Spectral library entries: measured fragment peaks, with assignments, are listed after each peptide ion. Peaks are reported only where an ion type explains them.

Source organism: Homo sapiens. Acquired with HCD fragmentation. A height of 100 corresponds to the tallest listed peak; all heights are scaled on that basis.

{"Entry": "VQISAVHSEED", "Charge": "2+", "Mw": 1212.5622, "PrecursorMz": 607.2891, "ions": [[110.0722, 9, "immonium H"], [134.0455, 3, "y1"], [200.1396, 6, "a2"], [211.1083, 30, "b2-NH3"], [225.0988, 6, "int(HS)"], [228.1348, 100, "b2"], [237.1350, 3, "int(VH)"], [245.0774, 10, "y2-H2O"], [341.2191, 8, "b3"], [395.2039, 9, "int(SAVH)"], [483.1824, 6, "int(HSEE)"], [548.7508, 10, "y10-H2O^2"], [598.2087, 5, "y5-H2O"], [616.2221, 36, "y5"], [715.2941, 11, "y6"], [786.3287, 11, "y7"], [855.3561, 7, "y8-H2O"], [873.3621, 47, "y8"], [986.4449, 80, "y9"], [1097.4838, 14, "y10-NH3"], [1114.5028, 2, "y10"]]}
Match confidence: 99%

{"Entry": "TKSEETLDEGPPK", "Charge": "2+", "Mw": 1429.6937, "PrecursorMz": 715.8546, "ions": [[102.0552, 2, "immonium E"], [127.0867, 2, "int(GP-CO)"], [129.1027, 100, "y1-H2O"], [155.0820, 3, "int(GP)"], [212.1400, 7, "b2-H2O"], [213.1241, 3, "b2-NH3"], [217.0825, 2, "int(SE)"], [226.1554, 2, "y2-H2O"], [230.1500, 33, "b2"], [244.1658, 11, "y2"], [317.1814, 8, "b3"], [323.2087, 3, "y3-H2O"], [341.2194, 24, "y3"], [398.2411, 25, "y4"], [446.2242, 2, "b4"], [509.2707, 3, "y5-H2O"], [527.2822, 16, "y5"], [642.3060, 11, "y6"], [665.3296, 4, "y12^2"], [706.8459, 8, "prec-H2O^2"], [755.3899, 7, "y7"], [856.4429, 17, "y8"], [904.4240, 3, "b8"], [985.4825, 12, "y9"], [1033.4625, 2, "b9"], [1114.5287, 12, "y10"], [1183.5364, 7, "y11-H2O"], [1201.5579, 71, "y11"]]}
Match confidence: 99%

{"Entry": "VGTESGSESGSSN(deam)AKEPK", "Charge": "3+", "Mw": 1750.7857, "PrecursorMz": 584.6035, "ions": [[102.0559, 11, "immonium E"], [129.1025, 80, "a2"], [147.1129, 18, "y1"], [157.0973, 41, "b2"], [159.0764, 17, "int(GT)"], [226.1552, 9, "y2-H2O"], [231.0969, 12, "int(TE)"], [244.1659, 100, "y2"], [503.2422, 16, "y10^2"], [572.3357, 10, "y5"], [578.5966, 54, "prec-H2O^3"], [639.7957, 39, "y13^2"], [683.3081, 98, "y14^2"], [738.8203, 14, "y15-H2O^2"], [747.8281, 52, "y15^2"], [798.3486, 17, "y16^2"], [817.8517, 16, "y17-H2O^2"], [826.8662, 83, "y17^2"], [918.4450, 37, "y9"], [1005.4716, 19, "y10"]]}
Match confidence: 99%